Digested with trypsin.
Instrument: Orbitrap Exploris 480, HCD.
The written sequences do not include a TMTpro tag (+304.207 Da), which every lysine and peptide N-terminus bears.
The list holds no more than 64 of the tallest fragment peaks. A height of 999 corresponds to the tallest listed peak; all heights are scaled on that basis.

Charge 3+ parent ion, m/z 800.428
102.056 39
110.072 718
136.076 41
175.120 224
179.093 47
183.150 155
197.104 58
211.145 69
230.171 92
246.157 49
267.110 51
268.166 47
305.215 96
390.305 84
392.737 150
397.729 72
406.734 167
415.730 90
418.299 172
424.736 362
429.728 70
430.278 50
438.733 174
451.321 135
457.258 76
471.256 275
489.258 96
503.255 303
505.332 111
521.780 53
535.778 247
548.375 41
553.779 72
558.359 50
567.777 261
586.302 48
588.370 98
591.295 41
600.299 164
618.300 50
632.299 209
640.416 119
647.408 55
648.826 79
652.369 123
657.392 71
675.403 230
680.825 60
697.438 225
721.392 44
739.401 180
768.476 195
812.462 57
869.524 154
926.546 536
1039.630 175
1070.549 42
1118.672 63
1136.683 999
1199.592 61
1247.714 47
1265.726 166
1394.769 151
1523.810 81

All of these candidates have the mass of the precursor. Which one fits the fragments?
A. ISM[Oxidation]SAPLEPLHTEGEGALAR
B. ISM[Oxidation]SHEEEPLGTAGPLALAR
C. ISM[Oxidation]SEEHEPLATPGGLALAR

Chosen: B (ISM[Oxidation]SHEEEPLGTAGPLALAR). Matched b and y ion counts: 7 for A, 22 for B and 15 for C.

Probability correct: 99%
Peak annotations: [(102.056, "imm E"), (110.072, "imm H"), (175.120, "y1+"), (183.150, "int. PL-CO"), (211.145, "int. PL"), (246.157, "y2+"), (267.110, "int. HE"), (268.166, "int. PLG"), (305.215, "whole tag"), (390.305, "a1+"), (418.299, "b1+"), (429.728, "b5-H2O++"), (430.278, "y4+"), (438.733, "b5++"), (503.255, "b6++"), (505.332, "b2+"), (567.777, "b7++"), (588.370, "b3-CH4SO+"), (632.299, "b8++"), (640.416, "y6+"), (652.369, "b3+"), (675.403, "b4-CH4SO+"), (680.825, "b9++"), (697.438, "y7+"), (721.392, "b4-H2O+"), (739.401, "b4+"), (768.476, "y8+"), (812.462, "b5-CH4SO+"), (869.524, "y9+"), (926.546, "y10+"), (1039.630, "y11+"), (1070.549, "b7-CH4SO+"), (1118.672, "y12-H2O+"), (1136.683, "y12+"), (1199.592, "b8-CH4SO+"), (1247.714, "y13-H2O+"), (1265.726, "y13+"), (1394.769, "y14+"), (1523.810, "y15+")]